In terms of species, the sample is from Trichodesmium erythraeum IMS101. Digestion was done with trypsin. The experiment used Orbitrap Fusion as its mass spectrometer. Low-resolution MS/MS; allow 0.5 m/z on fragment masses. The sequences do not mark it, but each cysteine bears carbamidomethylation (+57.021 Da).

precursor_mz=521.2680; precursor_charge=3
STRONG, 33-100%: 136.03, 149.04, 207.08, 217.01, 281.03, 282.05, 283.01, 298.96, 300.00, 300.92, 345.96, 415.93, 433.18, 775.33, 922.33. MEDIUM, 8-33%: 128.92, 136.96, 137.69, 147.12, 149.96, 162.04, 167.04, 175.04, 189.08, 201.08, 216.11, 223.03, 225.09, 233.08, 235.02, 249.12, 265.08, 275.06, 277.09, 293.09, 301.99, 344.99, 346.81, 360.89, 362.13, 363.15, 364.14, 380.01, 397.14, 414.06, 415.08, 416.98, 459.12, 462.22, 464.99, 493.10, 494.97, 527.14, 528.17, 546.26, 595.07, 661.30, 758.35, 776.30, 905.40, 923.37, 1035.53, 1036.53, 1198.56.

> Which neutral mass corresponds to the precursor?
1560.782 Da, obtained as 3 × (m/z − 1.00728).

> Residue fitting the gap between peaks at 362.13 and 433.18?
Delta = 71.05; match: alanine (A) (residue mass 71.04).

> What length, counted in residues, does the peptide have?
A total of 13 residues.

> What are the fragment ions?
* 147.12 = y1
* 275.06 = y2
* 362.13 = y3
* 433.18 = y4
* 546.26 = y5
* 661.30 = y6
* 775.33 = y7
* 922.33 = y8
* 462.22 = y8++
* 1035.53 = y9
* 1198.56 = y10
* 235.02 = b2
* 527.14 = b4
* 758.35 = y7-NH3
* 905.40 = y8-NH3
* 207.08 = a2
* 217.01 = b2-H2O or y4++
* 345.96 = y9+++ or b3-H2O
* 136.03 = Imm-Y
* 363.15 = y3 isotope
* 776.30 = y7 isotope
* 923.37 = y8 isotope
* 1036.53 = y9 isotope

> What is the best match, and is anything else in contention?
FSEYLFNDLASKK (confidence 99%)